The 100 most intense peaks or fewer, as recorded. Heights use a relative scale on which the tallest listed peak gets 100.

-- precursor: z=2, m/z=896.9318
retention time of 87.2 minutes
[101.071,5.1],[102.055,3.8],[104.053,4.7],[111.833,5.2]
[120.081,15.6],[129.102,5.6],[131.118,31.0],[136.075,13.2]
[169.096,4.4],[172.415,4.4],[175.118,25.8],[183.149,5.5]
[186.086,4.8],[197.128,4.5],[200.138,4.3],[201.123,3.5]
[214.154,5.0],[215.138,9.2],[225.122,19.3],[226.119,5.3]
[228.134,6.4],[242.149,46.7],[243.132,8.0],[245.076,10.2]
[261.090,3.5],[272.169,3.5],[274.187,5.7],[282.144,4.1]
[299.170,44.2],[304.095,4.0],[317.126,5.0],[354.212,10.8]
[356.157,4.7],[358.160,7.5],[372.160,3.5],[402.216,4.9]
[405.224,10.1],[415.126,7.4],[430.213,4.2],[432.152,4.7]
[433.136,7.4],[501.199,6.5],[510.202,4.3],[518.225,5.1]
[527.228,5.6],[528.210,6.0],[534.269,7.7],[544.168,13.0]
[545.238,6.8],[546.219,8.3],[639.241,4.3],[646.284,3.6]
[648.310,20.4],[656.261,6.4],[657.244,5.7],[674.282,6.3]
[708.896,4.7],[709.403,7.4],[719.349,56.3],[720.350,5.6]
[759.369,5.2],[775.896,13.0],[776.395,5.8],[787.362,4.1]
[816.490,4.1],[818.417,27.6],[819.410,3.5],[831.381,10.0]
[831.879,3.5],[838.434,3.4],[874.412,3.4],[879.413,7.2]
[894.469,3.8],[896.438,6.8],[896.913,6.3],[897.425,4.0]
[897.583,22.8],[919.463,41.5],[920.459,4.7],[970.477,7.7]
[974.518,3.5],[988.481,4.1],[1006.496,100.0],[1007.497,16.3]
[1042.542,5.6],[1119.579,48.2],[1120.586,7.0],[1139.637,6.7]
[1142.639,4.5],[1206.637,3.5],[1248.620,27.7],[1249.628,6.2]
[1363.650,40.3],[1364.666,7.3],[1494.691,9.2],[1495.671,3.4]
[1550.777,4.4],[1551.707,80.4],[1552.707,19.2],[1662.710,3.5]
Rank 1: LQGMDELSTVANEMVR (99%)
Explained intensity: 71%
Cleavages seen: 14 of 15
Organism: Marchantia polymorpha
Precursor neutral mass: 1791.849 Da
Order not fixed by the main ion series: L1-Q2
Marked peaks: y1 = 175.118 | y2 = 274.187 | y3 = 405.224 | y4 = 534.269 | y5 = 648.310 | y6 = 719.349 | y7 = 818.417 | y8 = 919.463 | y9 = 1006.496 | y10 = 1119.579 | y11 = 1248.620 | y12 = 1363.650 | y13 = 1494.691 | y14 = 1551.707 | b2 = 242.149 | b3 = 299.170 | b4 = 430.213 | b5 = 545.238 | b6 = 674.282 | b7 = 787.362 | y9-H2O = 988.481 | y15-H2O²⁺ = 831.381 | b2-NH3 = 225.122 | b3-NH3 = 282.144 | b5-H2O = 527.228 | b5-NH3 = 528.210 | a2 = 214.154 | a4 = 402.216 | a6 = 646.284 | a7 = 759.369 | internal QG = 186.086 | internal LS = 201.123 | internal EL-CO = 215.138 | internal EL = 243.132 | internal DE = 245.076 | internal EM = 261.090 | internal GMD = 304.095 | internal QGM = 317.126 | internal DEL = 358.160 | internal QGMD = 432.152 | internal GMDE = 433.136 | immonium Q = 101.071 | immonium E = 102.055 | immonium M = 104.053 | y6 M+1 = 720.350 | y15-H2O²⁺ M+1 = 831.879 | y8 M+1 = 920.459 | y9 M+1 = 1007.497 | y10 M+1 = 1120.586 | y11 M+1 = 1249.628 | y14 M+1 = 1552.707

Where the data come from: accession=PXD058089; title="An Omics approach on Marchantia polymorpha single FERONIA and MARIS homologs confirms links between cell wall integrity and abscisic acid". Taxon: Marchantia polymorpha. Sample conditions: run type: fraction series; material: thallus with rhizoids; pooled conditions: Tak-1, Tak-2, Mpfer-1, Mpmri-1; extract: strong cation exchange fractionation; fraction: SCX fraction 7. Proteins were subjected to digestion with trypsin. These are HCD spectra acquired on Q Exactive Plus.